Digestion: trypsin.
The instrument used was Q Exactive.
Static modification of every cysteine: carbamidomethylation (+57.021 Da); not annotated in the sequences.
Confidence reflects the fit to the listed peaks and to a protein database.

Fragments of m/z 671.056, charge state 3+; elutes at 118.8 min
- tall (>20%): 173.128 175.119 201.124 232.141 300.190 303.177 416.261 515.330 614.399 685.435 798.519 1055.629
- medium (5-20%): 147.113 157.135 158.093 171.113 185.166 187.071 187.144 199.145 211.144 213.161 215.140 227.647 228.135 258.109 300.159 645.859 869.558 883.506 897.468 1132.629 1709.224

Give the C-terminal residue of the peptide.
Arginine (R)

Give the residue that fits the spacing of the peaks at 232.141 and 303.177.
The gap equals 71.036 and corresponds to alanine (A), which has a residue mass of 71.037.

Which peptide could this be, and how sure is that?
{"TVVVTGASAGIGEALAVVLAGR": "99%"}

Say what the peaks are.
158.093 is y1-17, 171.113 is internal-GI, 173.128 is a2, 175.119 is y1, 185.166 is internal-VL-28, 187.071 is internal-GE, 199.145 is internal-VV, 201.124 is b2, 213.161 is internal-VL, 228.135 is internal-GIG, 232.141 is y2, 258.109 is internal-GEA, 300.190 is b3, 303.177 is y3, 416.261 is y4, 515.330 is y5, 614.399 is y6, 685.435 is y7, 798.519 is y8, 869.558 is y9, 1055.629 is y11

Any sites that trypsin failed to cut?
The peptide contains none.

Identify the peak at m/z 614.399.
The signal at m/z 614.399 corresponds to y6, namely the last 6 residues (VVLAGR), charge 1+.